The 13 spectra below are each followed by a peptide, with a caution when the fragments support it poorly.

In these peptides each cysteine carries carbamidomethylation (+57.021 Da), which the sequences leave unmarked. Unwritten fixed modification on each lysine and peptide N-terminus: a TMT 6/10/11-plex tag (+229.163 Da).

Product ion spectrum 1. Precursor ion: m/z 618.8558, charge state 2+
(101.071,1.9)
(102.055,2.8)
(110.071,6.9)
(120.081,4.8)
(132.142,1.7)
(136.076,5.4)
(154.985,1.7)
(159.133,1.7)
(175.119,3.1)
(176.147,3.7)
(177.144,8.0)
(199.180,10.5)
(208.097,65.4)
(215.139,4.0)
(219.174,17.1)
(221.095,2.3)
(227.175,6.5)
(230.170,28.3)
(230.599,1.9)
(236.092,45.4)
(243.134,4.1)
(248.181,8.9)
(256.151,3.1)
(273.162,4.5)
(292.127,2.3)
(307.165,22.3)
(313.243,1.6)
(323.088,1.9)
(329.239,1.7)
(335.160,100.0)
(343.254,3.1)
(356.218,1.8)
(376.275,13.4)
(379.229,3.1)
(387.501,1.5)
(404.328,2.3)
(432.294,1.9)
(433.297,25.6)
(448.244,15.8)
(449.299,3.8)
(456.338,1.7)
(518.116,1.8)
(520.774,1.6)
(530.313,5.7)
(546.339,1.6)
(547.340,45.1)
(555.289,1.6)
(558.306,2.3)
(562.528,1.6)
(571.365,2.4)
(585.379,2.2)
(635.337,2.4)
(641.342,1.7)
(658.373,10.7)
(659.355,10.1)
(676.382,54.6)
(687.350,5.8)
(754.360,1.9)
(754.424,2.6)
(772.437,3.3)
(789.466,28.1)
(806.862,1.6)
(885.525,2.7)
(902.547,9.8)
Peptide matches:
#1 SMIENGK, highly likely
Backbone bonds with an ion: 5 of 6
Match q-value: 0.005
Source protein: Transposase, truncated (A0A1W5T8P0)
Organism: Staphylococcus aureus
Measured neutral mass: 1235.697 Da
Labelled peaks:
376.275,y1 +K
433.297,y2 +G
547.340,y3 +N
676.382,y4 +E
789.466,y5 +I
448.244,b2 +SM
530.313,y3-17
658.373,y4-18
659.355,y4-17
772.437,y5-17
102.055,imm. E
230.170,tag ion

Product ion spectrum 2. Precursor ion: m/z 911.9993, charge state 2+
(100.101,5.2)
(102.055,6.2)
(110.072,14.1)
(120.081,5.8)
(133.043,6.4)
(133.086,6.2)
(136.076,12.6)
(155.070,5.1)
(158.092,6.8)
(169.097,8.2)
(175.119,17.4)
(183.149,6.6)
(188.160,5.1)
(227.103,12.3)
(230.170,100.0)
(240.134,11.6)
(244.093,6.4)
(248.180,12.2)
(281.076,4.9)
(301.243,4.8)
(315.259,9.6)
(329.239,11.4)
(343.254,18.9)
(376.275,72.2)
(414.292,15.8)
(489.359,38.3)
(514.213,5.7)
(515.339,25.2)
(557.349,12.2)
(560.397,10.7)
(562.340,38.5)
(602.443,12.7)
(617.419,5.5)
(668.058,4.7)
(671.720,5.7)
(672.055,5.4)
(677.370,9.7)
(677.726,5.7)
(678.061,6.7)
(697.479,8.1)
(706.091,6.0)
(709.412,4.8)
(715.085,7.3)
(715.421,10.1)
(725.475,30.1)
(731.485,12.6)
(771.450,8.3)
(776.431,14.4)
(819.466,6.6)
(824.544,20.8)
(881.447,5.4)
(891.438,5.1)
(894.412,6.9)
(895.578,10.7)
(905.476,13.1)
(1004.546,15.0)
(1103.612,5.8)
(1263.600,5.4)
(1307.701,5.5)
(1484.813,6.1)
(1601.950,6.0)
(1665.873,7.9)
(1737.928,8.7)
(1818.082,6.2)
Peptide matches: not identified
Measured neutral mass: 1821.984 Da

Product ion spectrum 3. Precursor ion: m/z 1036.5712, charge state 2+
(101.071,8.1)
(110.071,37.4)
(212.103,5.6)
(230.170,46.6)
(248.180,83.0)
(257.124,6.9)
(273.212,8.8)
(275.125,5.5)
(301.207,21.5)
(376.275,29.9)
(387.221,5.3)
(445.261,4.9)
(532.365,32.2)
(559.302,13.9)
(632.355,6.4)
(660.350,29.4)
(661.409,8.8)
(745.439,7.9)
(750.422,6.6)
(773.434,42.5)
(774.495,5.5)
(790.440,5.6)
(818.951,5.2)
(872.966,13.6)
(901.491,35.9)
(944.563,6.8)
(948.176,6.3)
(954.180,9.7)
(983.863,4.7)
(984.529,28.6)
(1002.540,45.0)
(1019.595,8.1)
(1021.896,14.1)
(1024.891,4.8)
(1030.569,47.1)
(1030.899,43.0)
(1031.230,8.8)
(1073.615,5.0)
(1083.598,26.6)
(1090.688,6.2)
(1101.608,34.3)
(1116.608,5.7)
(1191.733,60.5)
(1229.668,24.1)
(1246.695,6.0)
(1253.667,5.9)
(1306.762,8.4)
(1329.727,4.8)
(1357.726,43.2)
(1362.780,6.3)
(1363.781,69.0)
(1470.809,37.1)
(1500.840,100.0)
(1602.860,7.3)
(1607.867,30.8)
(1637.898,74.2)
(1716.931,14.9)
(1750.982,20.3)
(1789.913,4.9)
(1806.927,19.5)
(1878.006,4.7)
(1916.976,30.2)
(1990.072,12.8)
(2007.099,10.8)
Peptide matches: no reliable match
Measured neutral mass: 2071.128 Da

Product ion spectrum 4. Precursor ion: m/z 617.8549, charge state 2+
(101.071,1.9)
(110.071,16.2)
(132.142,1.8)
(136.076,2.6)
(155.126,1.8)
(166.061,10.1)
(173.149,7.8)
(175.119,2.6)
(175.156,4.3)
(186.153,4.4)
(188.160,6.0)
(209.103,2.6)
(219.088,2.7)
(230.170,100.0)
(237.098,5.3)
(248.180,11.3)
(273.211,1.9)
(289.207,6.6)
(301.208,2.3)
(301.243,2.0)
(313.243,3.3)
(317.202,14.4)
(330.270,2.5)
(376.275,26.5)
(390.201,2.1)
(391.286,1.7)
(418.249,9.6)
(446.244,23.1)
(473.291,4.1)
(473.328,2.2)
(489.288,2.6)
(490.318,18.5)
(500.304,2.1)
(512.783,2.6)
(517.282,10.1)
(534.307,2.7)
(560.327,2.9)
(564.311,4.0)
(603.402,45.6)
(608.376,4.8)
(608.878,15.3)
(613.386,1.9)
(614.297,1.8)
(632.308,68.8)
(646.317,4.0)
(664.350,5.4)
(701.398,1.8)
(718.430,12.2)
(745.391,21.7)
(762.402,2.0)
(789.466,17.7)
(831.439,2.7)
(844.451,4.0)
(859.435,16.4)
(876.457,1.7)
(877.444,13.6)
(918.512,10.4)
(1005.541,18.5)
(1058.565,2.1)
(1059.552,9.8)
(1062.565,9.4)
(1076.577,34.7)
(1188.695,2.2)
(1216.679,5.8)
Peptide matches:
#1 SAEDLNK, less likely
#2 SAEDINK, less likely
#3 SEADLNK, less likely
Measured neutral mass: 1233.695 Da
Labelled peaks for the first candidate:
376.275,y1 +K
490.318,y2 +N
603.402,y3 +L
718.430,y4 +D
918.512,y6 +AE
317.202,b1 +S
517.282,b3 +AE
632.308,b4 +D
745.391,b5 +L
859.435,b6 +N
473.291,y2-17
701.398,y4-17
614.297,b4-18
289.207,a1
489.288,a3
831.439,a6
230.170,tag ion

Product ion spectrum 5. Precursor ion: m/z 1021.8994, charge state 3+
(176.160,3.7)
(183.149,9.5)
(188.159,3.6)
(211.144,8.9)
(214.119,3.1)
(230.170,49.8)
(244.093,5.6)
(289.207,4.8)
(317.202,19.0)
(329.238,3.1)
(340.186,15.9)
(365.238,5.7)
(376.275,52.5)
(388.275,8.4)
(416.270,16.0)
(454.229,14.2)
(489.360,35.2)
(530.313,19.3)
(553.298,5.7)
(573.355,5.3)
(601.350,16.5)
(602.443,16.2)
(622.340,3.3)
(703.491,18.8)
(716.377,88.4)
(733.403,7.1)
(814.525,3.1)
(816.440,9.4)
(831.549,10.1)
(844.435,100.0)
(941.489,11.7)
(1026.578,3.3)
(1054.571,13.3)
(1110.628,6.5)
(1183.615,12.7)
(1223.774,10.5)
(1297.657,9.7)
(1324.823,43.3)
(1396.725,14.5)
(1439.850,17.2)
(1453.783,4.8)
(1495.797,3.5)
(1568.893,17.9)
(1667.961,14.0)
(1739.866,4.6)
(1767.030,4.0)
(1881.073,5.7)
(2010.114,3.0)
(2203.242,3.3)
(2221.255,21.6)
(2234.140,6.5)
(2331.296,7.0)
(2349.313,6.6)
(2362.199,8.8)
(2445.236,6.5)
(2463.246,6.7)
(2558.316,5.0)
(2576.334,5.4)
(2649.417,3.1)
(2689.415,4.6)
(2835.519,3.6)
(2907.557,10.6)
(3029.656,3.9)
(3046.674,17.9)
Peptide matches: no confident match
Measured neutral mass: 3062.676 Da

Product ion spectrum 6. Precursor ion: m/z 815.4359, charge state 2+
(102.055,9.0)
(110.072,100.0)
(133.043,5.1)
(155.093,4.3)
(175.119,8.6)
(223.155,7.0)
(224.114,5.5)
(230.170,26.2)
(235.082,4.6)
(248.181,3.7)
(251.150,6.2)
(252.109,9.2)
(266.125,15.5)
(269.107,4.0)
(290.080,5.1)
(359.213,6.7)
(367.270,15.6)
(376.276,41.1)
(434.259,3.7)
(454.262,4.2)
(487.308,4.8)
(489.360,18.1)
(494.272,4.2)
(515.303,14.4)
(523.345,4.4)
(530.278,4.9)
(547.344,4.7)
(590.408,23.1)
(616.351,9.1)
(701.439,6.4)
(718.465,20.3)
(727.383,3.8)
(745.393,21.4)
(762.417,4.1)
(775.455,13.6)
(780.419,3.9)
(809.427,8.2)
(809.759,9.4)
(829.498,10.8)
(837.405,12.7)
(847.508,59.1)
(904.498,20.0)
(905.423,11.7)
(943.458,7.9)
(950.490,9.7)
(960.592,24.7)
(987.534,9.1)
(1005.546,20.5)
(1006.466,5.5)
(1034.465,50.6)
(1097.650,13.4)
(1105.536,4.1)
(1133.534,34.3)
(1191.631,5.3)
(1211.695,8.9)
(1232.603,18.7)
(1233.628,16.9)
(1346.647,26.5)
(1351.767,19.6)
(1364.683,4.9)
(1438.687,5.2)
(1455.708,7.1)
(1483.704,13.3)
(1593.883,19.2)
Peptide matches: unidentified
Measured neutral mass: 1628.857 Da

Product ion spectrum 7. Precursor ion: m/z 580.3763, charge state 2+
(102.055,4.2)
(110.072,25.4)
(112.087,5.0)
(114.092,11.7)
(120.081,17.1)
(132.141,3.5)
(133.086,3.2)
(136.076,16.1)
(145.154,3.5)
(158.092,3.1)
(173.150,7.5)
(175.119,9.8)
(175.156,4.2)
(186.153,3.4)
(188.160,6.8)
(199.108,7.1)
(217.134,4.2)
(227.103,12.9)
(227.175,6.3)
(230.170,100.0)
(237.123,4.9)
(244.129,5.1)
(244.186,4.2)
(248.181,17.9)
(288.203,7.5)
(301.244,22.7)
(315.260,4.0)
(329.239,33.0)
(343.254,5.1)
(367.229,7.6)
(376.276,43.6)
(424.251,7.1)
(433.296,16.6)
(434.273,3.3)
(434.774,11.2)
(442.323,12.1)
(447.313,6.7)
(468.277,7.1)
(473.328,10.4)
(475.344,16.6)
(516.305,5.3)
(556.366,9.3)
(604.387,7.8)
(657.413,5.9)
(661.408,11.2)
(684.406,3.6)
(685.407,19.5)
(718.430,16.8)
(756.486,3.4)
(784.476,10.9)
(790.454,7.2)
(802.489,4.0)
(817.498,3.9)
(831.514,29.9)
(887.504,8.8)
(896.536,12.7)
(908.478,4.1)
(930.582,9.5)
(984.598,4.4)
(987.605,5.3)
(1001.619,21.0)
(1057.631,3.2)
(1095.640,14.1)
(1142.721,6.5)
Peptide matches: not identified
Measured neutral mass: 1158.738 Da

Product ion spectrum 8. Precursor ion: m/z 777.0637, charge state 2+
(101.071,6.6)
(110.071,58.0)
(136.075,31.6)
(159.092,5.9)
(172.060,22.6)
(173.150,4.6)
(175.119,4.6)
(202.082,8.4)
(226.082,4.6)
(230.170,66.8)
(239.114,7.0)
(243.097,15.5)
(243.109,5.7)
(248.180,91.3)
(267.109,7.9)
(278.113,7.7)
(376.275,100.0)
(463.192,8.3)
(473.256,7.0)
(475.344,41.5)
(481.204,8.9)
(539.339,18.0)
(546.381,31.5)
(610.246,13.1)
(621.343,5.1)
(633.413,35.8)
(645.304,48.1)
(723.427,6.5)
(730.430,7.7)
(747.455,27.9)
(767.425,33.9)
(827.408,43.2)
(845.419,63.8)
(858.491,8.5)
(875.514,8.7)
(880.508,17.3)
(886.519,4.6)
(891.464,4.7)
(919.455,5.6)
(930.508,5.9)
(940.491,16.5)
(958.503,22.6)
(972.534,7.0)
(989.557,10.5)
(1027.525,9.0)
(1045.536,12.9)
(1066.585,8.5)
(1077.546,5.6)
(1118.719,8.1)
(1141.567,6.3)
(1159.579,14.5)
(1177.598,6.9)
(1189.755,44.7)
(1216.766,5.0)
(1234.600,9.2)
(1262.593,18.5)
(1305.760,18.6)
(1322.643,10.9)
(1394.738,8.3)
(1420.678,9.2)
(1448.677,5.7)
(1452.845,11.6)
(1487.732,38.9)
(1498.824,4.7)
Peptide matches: not identified
Measured neutral mass: 1552.113 Da

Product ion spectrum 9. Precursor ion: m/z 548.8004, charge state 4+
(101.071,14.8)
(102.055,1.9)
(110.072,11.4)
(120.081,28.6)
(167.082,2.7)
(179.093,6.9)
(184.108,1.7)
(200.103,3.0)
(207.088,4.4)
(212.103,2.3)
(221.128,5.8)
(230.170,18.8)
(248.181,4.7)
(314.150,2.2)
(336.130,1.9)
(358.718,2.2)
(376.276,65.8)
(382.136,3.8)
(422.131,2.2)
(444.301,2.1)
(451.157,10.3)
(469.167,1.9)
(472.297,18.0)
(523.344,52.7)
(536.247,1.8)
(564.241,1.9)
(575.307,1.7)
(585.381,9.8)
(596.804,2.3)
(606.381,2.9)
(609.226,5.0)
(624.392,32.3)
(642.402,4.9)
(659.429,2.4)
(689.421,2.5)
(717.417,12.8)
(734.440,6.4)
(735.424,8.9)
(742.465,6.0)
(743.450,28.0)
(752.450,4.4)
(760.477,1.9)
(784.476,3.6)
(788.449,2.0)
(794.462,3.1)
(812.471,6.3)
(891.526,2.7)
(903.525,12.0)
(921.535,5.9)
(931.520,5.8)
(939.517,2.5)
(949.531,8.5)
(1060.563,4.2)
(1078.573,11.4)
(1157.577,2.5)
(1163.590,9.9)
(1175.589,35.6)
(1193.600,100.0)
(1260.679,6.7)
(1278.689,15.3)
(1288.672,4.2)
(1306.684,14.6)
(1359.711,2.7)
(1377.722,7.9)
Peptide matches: not identified
Measured neutral mass: 2191.172 Da

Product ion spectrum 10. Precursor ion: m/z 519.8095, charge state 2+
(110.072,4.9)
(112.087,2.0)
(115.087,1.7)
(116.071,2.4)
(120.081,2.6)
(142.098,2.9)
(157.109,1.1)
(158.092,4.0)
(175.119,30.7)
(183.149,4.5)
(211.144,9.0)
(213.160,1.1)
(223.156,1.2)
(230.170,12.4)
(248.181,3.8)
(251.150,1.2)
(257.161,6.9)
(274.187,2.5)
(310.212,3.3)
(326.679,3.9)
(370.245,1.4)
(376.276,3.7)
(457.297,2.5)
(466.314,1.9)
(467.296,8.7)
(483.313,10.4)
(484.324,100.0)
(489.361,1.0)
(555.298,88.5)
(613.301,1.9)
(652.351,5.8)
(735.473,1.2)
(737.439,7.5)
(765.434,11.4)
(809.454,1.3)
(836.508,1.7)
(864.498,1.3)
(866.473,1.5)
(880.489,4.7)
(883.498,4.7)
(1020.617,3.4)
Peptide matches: no confident match
Measured neutral mass: 1037.604 Da

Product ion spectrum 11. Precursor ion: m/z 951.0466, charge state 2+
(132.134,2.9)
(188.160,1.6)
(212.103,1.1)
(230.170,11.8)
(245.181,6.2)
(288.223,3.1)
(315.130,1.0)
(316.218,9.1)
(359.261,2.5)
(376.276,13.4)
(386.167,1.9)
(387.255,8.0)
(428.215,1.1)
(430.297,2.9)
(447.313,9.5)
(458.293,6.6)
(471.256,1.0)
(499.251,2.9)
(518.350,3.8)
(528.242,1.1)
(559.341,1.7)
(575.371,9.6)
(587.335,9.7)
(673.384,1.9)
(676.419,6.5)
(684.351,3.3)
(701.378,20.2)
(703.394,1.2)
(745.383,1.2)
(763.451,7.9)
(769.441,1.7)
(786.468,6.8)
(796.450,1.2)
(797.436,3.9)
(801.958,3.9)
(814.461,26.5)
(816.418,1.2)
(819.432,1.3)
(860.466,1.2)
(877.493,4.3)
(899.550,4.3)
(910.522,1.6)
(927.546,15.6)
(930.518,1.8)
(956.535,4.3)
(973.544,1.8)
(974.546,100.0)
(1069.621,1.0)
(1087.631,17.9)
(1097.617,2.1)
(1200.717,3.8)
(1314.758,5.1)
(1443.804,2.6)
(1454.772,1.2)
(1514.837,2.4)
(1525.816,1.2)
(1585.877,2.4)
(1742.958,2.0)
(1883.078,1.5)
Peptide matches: no confident match
Measured neutral mass: 1900.079 Da

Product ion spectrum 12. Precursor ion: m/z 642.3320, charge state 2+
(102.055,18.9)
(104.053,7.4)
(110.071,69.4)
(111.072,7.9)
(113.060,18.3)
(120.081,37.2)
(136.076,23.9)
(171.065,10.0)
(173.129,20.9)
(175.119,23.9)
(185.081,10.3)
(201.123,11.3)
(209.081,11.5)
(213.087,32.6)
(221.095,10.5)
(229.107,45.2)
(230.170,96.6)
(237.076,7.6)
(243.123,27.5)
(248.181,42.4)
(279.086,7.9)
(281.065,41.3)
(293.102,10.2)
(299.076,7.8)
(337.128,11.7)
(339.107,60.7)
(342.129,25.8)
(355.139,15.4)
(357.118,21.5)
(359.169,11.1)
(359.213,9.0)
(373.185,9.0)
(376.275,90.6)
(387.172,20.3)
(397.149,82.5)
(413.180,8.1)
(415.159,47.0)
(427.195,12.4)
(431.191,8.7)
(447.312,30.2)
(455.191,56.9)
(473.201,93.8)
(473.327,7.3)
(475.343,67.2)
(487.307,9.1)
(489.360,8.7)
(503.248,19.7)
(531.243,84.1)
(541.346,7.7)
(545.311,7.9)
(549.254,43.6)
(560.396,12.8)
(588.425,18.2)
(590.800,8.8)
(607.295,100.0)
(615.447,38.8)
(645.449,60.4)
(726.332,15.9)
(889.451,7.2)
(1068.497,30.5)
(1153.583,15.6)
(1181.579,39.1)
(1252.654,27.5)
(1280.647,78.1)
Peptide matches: unidentified
Measured neutral mass: 1282.649 Da

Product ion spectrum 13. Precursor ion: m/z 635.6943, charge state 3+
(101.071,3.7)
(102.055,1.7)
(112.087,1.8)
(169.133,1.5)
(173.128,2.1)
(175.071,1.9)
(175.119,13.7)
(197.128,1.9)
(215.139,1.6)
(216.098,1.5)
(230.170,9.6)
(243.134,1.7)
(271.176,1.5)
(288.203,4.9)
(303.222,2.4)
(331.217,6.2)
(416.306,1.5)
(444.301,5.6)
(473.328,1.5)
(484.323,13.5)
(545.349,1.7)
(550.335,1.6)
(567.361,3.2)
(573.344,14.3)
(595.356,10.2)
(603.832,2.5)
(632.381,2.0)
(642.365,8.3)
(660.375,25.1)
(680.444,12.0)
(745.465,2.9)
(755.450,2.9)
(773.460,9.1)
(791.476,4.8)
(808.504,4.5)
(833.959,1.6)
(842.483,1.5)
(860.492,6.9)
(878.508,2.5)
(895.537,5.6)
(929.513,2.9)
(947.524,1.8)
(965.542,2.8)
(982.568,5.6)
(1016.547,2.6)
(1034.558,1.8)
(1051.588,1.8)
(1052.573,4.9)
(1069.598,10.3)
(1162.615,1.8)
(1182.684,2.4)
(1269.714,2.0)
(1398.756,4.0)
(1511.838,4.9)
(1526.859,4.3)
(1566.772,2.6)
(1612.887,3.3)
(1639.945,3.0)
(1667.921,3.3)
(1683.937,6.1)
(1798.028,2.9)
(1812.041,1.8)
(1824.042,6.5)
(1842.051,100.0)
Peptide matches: no confident match
Measured neutral mass: 1904.061 Da

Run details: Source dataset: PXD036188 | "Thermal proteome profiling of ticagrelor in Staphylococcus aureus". The sample under study is from Staphylococcus aureus. Proteolytic enzyme: trypsin. Acquisition was done on Q Exactive.